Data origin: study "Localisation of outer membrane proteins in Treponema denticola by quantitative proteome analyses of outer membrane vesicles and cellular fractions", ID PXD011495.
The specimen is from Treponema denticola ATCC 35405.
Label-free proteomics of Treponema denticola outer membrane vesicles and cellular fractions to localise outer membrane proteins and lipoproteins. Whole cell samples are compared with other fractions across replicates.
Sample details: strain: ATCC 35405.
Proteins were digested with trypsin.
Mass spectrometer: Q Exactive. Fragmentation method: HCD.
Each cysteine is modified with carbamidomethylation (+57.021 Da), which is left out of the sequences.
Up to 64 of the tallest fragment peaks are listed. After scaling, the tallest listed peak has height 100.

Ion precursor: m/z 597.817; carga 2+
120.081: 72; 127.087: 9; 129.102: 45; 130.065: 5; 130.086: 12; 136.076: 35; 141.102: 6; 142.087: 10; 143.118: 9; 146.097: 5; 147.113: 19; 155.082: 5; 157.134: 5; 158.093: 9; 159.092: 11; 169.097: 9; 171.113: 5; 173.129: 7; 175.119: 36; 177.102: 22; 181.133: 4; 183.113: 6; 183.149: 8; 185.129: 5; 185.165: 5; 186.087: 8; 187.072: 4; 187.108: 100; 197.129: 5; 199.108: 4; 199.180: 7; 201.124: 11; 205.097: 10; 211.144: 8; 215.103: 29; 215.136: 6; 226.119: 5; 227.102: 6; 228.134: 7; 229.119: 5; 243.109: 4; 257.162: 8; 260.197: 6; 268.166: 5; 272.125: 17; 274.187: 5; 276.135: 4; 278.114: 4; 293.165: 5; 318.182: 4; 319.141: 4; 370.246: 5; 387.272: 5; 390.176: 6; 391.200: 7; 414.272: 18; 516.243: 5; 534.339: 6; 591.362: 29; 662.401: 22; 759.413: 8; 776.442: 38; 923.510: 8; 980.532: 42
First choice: DVGFNAGFLVR (prob. 0.99)
Chemical formula: C55H83N15O15
Calculated mass: 1193.6193 Da
Matched intensity: 59%
Source protein: Peptidase C45 hydrolase domain-containing protein (TDE_0499, Q73QE4)
Species: Treponema denticola
Neutral mass: 1193.619 Da
Identified fragments: 120.081 (imm. F); 158.093 (y(1)-NH3); 175.119 (y(1)); 177.102 (internal GF-CO); 186.087 (internal NA); 187.108 (a(2)); 205.097 (internal GF); 215.103 (b(2)); 243.109 (internal NAG); 257.162 (y(2)-NH3); 272.125 (b(3)); 274.187 (y(2)); 276.135 (internal AGF); 318.182 (internal GFL); 319.141 (internal GFN); 370.246 (y(3)-NH3); 387.272 (y(3)); 390.176 (internal GFNA); 534.339 (y(4)); 591.362 (y(5)); 662.401 (y(6)); 759.413 (y(7)-NH3); 776.442 (y(7)); 923.510 (y(8)); 980.532 (y(9))